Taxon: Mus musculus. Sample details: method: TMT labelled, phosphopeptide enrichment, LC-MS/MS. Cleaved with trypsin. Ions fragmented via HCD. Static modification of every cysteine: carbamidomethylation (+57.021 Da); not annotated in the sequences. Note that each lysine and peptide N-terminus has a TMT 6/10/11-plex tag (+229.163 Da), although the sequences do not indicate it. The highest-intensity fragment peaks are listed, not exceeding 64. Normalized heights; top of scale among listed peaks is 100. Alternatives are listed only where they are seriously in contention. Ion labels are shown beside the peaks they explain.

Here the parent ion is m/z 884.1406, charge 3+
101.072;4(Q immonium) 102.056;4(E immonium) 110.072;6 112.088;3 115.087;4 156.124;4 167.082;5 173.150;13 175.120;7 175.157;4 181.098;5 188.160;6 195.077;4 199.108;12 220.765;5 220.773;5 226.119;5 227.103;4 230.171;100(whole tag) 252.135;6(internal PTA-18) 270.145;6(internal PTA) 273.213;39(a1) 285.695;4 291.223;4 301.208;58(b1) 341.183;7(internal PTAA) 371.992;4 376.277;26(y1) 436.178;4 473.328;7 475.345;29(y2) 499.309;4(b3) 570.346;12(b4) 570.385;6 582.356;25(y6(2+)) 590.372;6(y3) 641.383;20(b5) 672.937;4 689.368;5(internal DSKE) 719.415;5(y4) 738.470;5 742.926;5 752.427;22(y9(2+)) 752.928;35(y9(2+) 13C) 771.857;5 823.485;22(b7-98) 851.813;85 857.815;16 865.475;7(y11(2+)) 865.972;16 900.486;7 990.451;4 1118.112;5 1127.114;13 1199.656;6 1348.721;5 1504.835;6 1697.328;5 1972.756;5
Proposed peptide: APTAALS[Phospho]PEPQDSKEDVK, 0.99
Modifications: phosphorylation on S7
Share of listed intensity explained: 59%
Cleavages seen: 11 of 17
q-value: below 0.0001